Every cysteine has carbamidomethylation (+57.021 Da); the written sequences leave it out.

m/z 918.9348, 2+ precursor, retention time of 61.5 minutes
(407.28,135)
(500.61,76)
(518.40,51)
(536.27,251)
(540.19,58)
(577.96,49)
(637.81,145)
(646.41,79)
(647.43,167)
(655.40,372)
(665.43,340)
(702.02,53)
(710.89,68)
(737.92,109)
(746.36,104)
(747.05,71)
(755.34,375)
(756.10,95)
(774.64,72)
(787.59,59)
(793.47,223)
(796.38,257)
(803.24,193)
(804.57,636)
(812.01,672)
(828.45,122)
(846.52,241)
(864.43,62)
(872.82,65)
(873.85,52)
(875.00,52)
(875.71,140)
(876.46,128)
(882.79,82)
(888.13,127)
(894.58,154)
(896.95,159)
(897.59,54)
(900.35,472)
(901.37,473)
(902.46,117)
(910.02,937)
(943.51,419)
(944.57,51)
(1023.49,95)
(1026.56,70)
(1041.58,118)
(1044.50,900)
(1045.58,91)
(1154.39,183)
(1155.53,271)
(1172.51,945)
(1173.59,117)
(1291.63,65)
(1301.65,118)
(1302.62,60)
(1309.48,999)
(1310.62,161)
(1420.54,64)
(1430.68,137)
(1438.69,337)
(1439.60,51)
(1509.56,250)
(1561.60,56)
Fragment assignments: y3 (407.28); y4-H2O (518.40); y4 (536.27); y10-H2O++ (646.41); b6-H2O (647.43); y10++ (655.40); b6 or y5 (665.43); y11-H2O++ (710.89); y12-H2O++ (746.36); y12++ (755.34); b7 (793.47); y6 (796.38); y13++ (812.01); b8-H2O (876.46); b8 (894.58); parent-H2O++ (910.02); y7 (943.51); y7 M+1 (944.57); b9-H2O (1023.49); y8-H2O (1026.56); b9 (1041.58); y8 (1044.50); y8 M+1 (1045.58); y9-NH3 or b10-NH3 (1155.53); y9 (1172.51); y9 M+1 (1173.59); y10-H2O (1291.63); b11 (1301.65); b11 M+1 (1302.62); y10 (1309.48); y10 M+1 (1310.62); y11-H2O (1420.54); b12 (1430.68); y11 (1438.69); y11 M+1 (1439.60); y12 (1509.56)
Proposed peptide: TLIAEHQTFMEEMTR (prob. 0.99)
Chemical formula: C78H125N21O26S2 | Mass error: +0.2 ppm | Backbone bonds with an ion: 10 of 14 | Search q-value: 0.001 | From protein: Dystonin (Dst, Q91ZU6) | Location: 6893-6907 | Organism: Mus musculus | Measured neutral mass: 1835.855 Da | Order not shown by the fragments: T1-L2, M10-E11, M13-R15

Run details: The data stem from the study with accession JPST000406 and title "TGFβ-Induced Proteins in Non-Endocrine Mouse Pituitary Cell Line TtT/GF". The sample derives from Mus musculus. Recorded for this sample: strain: TtT/GF; material: cultured cells; silac mix: vehicle (light) and SB431542 TGFβ receptor I inhibitor (heavy); fraction: fraction 5. Protease: trypsin. The instrument was LTQ Orbitrap. Fragments were measured at unit resolution, so match them within 0.5 m/z.